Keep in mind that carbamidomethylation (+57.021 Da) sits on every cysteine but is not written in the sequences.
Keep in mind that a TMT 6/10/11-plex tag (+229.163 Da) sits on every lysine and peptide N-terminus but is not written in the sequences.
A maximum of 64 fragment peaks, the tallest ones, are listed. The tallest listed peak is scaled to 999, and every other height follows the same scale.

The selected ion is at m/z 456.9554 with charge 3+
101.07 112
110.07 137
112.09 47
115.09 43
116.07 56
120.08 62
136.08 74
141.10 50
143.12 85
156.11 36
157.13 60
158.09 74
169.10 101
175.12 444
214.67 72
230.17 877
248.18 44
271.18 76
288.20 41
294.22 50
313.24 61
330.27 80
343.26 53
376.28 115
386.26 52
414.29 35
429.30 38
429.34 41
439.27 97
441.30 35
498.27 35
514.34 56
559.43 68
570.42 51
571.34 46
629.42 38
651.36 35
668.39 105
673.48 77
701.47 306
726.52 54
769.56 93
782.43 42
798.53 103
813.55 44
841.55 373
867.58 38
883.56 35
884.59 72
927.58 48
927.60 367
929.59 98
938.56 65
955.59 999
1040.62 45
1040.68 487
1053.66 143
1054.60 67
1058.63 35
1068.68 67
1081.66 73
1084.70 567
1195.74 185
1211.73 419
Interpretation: KNPPWIR
Estimated confidence: secure, 98%
Close rivals: none in contention
Formula: C59[13C]8H107N15[15N]2O13 | Theoretical neutral mass: 1367.8443 Da | Protein's organism: Homo sapiens | Precursor neutral mass: 1367.844 Da
Assignments:
mz,ion
175.12,y1
288.20,y2
571.34,y4
668.39,y5
782.43,y6
294.22,b1 2+
701.47,b2
798.53,b3
1081.66,b5
158.09,y1-NH3
271.18,y2-NH3
651.36,y5-NH3
559.43,a1
673.48,a2
1053.66,a5
112.09,Imm-R-NH3
230.17,tag ion

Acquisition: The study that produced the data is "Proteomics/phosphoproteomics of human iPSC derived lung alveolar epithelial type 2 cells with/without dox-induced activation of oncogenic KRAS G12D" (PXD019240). Origin (species): Homo sapiens. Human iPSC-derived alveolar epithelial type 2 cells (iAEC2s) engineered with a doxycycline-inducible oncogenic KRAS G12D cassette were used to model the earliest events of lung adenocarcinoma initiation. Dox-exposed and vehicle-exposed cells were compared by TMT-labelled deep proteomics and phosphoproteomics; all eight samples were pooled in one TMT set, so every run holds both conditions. Sample details: strain: iPSC line with NKX2-1 GFP and SFTPC tdTomato reporters; material: iPSC-derived alveolar epithelial type 2 cells; genotype: doxycycline-inducible KRAS G12D in AAVS1; extract: whole proteome; tmt mix: doxycycline vs vehicle. Proteins were cut into peptides with trypsin. Instrument of acquisition: Q Exactive HF-X. Peaks come from MaxQuant's processed lists, in which most multiply charged fragments are given as 1+.